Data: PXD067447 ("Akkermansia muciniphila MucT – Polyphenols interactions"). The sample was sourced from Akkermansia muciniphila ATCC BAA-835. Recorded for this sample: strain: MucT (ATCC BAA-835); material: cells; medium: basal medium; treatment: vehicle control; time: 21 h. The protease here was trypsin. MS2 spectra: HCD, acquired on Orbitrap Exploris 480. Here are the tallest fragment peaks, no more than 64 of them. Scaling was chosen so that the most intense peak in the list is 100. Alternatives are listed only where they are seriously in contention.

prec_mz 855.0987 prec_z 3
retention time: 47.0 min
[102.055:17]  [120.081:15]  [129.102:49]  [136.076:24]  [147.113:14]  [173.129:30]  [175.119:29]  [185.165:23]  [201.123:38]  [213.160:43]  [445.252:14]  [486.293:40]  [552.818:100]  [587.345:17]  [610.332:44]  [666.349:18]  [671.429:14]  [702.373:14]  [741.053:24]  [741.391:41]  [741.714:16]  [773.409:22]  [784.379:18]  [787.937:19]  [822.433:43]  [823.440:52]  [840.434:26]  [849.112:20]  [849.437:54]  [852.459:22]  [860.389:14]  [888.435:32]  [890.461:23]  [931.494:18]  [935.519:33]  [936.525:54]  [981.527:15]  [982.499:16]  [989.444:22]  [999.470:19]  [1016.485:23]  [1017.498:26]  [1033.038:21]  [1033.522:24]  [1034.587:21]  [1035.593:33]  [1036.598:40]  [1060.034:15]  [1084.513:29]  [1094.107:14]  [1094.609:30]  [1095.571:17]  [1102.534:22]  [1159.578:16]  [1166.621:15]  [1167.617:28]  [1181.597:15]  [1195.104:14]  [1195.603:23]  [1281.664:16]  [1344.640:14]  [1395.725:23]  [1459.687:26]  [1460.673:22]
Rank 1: VNERTMEELLEDYNRLIAQAR (confidence 90%)
Modifications: none
Molecular formula: C108H179N33O37S
Intensity explained: 40%
From protein: Dihydrolipoamide acetyltransferase component of pyruvate dehydrogenase complex (Amuc_0885, B2UQI3)
Position in protein: 308-328
Protein's organism: Akkermansia muciniphila
Interpreted peaks:
imm(E)	102.06
imm(Y)	136.08
y1	175.12
y4	445.25
y9^2	552.82
y10^2	610.33
y11-17^2	666.35
y6	671.43
y18^3	741.05
y18^3 13C	741.39
y13^2	787.94
prec-18^3	849.11
prec-17^3	849.44
y14^2	852.46
b7	860.39
y16^2	982.50
b8	989.44
y17^2	1033.04
b17^2	1060.03
b9-18	1084.51
b9	1102.53
b19^2	1159.58
b20^2	1195.10
b20^2 13C	1195.60
b11	1344.64
b12	1459.69
Probably co-isolated: VLIPTKLSDVAANTLKTAGYEVIQDADTPLEK, 4+, precursor 854.21. Ions: y1 147.11, b2 213.16, y4 486.29, y5 587.35, y6 702.37, y7 773.41, y8 888.44, y9 1016.49